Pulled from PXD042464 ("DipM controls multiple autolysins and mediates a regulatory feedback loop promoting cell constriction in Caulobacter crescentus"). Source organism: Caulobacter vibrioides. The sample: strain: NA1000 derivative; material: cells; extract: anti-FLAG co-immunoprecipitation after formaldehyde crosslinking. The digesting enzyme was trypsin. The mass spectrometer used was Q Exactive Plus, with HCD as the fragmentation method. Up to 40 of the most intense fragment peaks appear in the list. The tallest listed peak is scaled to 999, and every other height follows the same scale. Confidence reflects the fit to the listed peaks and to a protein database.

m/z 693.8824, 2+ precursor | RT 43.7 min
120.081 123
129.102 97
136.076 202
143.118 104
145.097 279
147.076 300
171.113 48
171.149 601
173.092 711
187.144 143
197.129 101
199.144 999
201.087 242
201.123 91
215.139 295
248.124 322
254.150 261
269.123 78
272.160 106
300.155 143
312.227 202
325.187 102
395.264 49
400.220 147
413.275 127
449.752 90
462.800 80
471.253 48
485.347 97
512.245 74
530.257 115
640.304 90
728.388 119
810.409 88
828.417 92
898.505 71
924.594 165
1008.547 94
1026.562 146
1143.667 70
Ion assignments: 147.076 is y2 +AG, 248.124 is y3 +T, 199.144 is b2 +VV, 312.227 is b3 +I, 413.275 is b4 +T, 728.388 is b9, 898.505 is b11 +IG, 1026.562 is b13 +AG, 400.220 is y5-H2O, 471.253 is y6-H2O, 395.264 is b4-H2O, 1008.547 is b13-H2O, 171.149 is a2, 143.118 is int(GI-CO), 145.097 is int(TA-CO), 171.113 is int(GI), 173.092 is int(TA), 187.144 is int(IT-CO), 197.129 is int(IT-H2O), 215.139 is int(IT), 254.150 is int(ITG-H2O), 272.160 is int(ITG)
Putative peptide: VVITGGGSGIGAGLTAG - 0.99
Modified residues: none | Molecular formula: C59H103N17O21 | Theoretical neutral mass: 1385.7514 Da | Intensity explained: 72% | Backbone bonds with an ion: 8 of 16 | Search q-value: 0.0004 | Protein: D-xylose 1-dehydrogenase (xylB, B8H1Z0) | Position in protein: 14-30 | Precursor neutral mass: 1385.750 Da | Residues the ladder does not order: G5-G9, I10-G11, A12-G13, A16-G17